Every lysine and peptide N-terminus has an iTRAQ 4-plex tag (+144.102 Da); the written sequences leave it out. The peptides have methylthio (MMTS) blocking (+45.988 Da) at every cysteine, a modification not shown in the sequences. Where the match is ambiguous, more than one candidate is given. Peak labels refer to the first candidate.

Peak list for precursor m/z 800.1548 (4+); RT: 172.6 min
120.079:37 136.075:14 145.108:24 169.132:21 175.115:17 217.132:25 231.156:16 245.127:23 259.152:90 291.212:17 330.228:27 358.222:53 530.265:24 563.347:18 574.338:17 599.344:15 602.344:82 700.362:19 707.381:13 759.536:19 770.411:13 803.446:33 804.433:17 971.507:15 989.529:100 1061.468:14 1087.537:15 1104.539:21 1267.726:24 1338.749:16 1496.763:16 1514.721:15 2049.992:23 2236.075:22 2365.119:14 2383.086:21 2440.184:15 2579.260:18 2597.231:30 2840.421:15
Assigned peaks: 803.446 y7, 989.529 y8 +W, 1104.539 y9 +D, 259.152 b1 +N, 358.222 b2 +V, 602.344 b4 +PF, 971.507 y8-H2O, 1087.537 y9-NH3, 700.362 y11-NH3^2, 1514.721 y12-NH3, 2049.992 y17-NH3, 2383.086 y20-NH3, 2579.260 y22-NH3, 231.156 a1, 330.228 a2, 530.265 internal-PVFAD, 120.079 imm(F)
Possible identities:
  NVPFPVFADAMFADDRRDWPGFVVER (tentative, 60%)
  none of these (tentative, 40%)
Measured neutral mass: 3196.590 Da

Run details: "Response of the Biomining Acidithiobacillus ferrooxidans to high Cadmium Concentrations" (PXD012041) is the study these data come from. organism=Acidithiobacillus ferrooxidans ATCC 53993. Recorded for this sample: strain: ATCC 53993; material: cells; itraq mix: control (114), adapted to 100 mM CdSO4 (115), 60 min shock in 75 mM CdSO4 (116). The peptides result from digestion with trypsin. Data were collected on TripleTOF 5600.